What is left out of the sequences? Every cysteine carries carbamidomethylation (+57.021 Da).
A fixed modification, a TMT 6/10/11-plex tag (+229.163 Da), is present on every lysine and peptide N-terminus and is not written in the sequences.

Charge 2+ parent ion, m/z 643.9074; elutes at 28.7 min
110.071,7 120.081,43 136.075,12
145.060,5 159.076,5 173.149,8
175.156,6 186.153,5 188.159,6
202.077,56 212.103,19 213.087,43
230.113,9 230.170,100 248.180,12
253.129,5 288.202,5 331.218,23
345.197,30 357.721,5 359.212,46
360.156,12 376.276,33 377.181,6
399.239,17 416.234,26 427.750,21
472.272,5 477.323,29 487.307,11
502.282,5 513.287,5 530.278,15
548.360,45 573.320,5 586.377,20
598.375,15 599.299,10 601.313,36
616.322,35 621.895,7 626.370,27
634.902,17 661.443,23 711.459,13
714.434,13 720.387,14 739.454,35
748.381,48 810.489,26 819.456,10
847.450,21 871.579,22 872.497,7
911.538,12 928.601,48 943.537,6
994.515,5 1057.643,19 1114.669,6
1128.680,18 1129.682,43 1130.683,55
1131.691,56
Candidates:
- EGPLLATK (99%)
Modified residues: only the fixed ones; Chemical formula: C53[13C]8H105N11[15N]2O16; Theoretical neutral mass: 1285.8011 Da; Mass error: -0.7 ppm; Bonds covered: 7 of 7; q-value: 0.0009; Precursor neutral mass: 1285.800 Da; Termini: one end was not made by the enzyme
Peak identities: y1 +K = 376.276; y2 +T = 477.323; y3 +A = 548.360; y4 +L = 661.443; y6 +PL = 871.579; y7 +G = 928.601; b1 +E = 359.212; b2 +G = 416.234; b3 +P = 513.287; b4 +L = 626.370; b5 +L = 739.454; b6 +A = 810.489; b7 +T = 911.538; a1 = 331.218; a4 = 598.375; a5 = 711.459; prec-18^2+ = 634.902; cleaved tag = 230.170

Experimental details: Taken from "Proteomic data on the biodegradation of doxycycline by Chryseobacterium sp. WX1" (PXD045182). This sample is of Chryseobacterium sp. P567 origin. Proteins were cut into peptides with trypsin. Acquisition details: instrument Orbitrap Exploris 480, fragmentation HCD.